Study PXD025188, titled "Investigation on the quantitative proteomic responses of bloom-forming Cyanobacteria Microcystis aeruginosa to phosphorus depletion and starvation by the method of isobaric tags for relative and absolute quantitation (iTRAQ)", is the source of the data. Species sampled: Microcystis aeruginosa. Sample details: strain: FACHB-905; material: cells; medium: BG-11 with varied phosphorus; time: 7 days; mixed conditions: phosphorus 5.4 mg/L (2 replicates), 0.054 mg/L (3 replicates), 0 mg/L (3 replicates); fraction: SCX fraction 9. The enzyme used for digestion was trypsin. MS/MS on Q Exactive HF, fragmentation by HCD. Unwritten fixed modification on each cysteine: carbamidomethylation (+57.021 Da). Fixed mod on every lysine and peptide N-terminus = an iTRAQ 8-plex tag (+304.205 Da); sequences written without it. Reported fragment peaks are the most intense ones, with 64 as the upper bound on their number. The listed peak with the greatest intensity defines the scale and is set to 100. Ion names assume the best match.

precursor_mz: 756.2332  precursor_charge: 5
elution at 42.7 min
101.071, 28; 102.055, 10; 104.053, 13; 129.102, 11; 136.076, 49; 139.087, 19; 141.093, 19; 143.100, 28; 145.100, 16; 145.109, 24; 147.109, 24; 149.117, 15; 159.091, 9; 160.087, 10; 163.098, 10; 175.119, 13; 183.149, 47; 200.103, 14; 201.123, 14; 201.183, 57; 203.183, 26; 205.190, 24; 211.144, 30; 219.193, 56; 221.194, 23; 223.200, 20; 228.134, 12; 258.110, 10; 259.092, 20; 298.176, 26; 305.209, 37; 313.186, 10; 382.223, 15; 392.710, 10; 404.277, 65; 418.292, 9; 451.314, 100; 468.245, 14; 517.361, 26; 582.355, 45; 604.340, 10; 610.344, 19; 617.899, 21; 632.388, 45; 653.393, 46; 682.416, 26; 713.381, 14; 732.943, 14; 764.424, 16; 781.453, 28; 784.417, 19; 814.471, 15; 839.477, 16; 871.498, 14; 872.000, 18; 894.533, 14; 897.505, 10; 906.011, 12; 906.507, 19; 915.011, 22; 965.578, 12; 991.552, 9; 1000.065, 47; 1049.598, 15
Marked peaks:
- y(1), 451.314
- b(1), 404.277
- Imm-Y, 136.076
- b(13)++, 1000.065
- internal-PI-CO, 183.149
- y(3), 653.393
- y(2), 582.355
- b(3), 632.388
- intact tag, 305.209
- internal-PI, 211.144
- y(4), 781.453
- Imm-Q, 101.071
- internal-PIS, 298.176
- b(7)++, 682.416
- b(2), 517.361
- b(11)++, 915.011
- b(6)++, 617.899
- b(11)-NH3++, 906.507
- b(10)++ 13C, 872.000
- y(4)-NH3, 764.424
- y(13)++, 839.477
- b(9)++, 814.471
- b(14)++, 1049.598
- b(10)++, 871.498
- internal-SL, 201.123
- internal-QA, 200.103
- y(5), 894.533
- b(8)++, 732.943
- Imm-M, 104.053
- b(11)-H2O++, 906.011
- internal-VQ, 228.134
- y(6), 965.578
- Imm-E, 102.055
- internal-QAI, 313.186
- b(13)-NH3++, 991.552
Peptide call: VLN[Deamidated]GLKETYNSLGVPISSTVQAIQAMK with an M+2 precursor (confidence 0.90)
PTMs: deamidation on N3
Source protein: Allophycocyanin beta subunit (apcB, B0JRU8)